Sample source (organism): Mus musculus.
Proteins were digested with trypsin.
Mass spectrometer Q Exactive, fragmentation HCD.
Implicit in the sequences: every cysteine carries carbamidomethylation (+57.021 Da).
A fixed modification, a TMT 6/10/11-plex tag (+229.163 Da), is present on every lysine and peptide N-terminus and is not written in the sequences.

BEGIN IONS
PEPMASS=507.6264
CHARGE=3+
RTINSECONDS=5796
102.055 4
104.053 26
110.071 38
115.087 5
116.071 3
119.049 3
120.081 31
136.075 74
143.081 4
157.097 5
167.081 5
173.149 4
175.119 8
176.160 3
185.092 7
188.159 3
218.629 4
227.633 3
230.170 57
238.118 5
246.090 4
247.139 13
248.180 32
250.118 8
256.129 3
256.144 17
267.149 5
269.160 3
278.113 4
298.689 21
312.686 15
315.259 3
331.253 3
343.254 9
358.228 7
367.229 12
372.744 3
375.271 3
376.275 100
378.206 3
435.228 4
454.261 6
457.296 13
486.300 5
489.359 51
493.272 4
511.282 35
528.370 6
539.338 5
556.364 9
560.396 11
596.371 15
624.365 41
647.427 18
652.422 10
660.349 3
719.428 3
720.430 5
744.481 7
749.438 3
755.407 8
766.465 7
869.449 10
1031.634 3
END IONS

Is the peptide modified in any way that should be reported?
The answer is no.

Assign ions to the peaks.
- 376.275: y1 +K
- 489.359: y2 +I
- 652.422: y3 +Y
- 766.465: y4 +N
- 367.229: b1 +H
- 454.261: b2 +S
- 227.633: b2(2+)
- 511.282: b3 +G
- 256.144: b3(2+)
- 624.365: b4 +L
- 312.686: b4(2+)
- 755.407: b5 +M
- 378.206: b5(2+)
- 869.449: b6 +N
- 435.228: b6(2+)
- 749.438: y4-NH3
- 218.629: b2-H2O(2+)
- 493.272: b3-H2O
- 247.139: b3-H2O(2+)
- 596.371: a4
- 246.090: internal MN
- 250.118: internal NY-CO
- 278.113: internal NY
- 104.053: M immonium
- 110.071: H immonium
- 136.075: Y immonium
- 230.170: intact tag

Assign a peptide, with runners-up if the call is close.
HSGLMNYIK
Estimated probability: 99%